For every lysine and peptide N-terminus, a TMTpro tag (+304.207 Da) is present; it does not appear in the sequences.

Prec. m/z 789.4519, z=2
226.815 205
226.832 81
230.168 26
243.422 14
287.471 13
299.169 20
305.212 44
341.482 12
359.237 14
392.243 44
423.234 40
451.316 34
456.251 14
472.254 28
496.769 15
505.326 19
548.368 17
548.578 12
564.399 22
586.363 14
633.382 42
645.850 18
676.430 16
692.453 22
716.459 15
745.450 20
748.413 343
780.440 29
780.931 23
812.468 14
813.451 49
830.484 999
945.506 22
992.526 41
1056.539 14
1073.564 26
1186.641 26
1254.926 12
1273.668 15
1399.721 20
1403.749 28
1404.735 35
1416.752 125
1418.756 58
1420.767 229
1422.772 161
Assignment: SLQDPFLNALR (99%)
Elemental formula: C65[13C]7H117N17[15N]2O20
Theoretical neutral mass: 1576.8898 Da
Precursor error: -0.3 ppm
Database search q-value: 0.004
Peptide ends: one end was not made by the enzyme
Residues whose order the peaks leave open: P5-F6, L7-N8, A9-R11
Peak annotations:
y3	359.237
y5	586.363
y7	830.484
y8	945.506
y9	1073.564
y10	1186.641
b1	392.243
b2	505.326
b3	633.382
b4	748.413
b6	992.526
y4-NH3	456.251
y7-NH3	813.451
y9-NH3	1056.539
b9-NH3	1273.668
precursor-H2O²⁺	780.440
precursor-NH3²⁺	780.931
int. LNA	299.169
int. PFLN	472.254
intact tag	305.212

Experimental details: The protease here was trypsin. Acquisition instrument: Orbitrap Fusion Lumos.